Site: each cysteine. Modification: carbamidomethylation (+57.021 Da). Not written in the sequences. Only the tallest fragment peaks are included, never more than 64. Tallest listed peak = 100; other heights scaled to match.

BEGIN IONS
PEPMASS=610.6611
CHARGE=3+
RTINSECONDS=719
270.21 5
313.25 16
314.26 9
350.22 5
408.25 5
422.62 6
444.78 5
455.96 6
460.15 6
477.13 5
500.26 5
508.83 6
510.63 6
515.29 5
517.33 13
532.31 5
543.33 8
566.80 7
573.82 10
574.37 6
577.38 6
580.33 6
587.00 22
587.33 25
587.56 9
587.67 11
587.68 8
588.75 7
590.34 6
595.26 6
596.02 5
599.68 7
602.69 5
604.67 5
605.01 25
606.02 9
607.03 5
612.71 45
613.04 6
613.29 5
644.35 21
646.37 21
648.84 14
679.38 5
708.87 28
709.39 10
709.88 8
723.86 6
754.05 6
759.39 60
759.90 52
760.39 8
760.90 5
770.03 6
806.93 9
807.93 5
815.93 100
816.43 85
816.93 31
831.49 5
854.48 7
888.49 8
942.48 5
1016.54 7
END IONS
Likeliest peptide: AKLTEAAEQNKEAIRSA (prob. 0.99)
Mods: none; Monoisotopic mass: 1828.9643 Da; Precursor mass error: -1.5 ppm; Share of listed intensity explained: 41%; Bond coverage: 9 of 16; Species: Homo sapiens
Annotated peaks:
b3	313.25
y8++	444.78
y9++	508.83
y5	517.33
b5	543.33
y16+++	587.33
precursor-H2O+++	605.01
y12++	644.35
y6	646.37
y13++	708.87
y14++	759.39
y15-H2O++	806.93
y15++	815.93
y8	888.49
b9	942.48
y9	1016.54

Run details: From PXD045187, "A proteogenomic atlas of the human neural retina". Organism: Homo sapiens. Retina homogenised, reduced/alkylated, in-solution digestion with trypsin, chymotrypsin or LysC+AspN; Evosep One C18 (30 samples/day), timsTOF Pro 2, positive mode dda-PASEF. Conditions of this sample: material: neural retina; clinical group: healthy (no visual impairment). Enzyme: chymotrypsin. For these measurements the instrument was timsTOF Pro 2. Fragment tolerance: 0.5 m/z.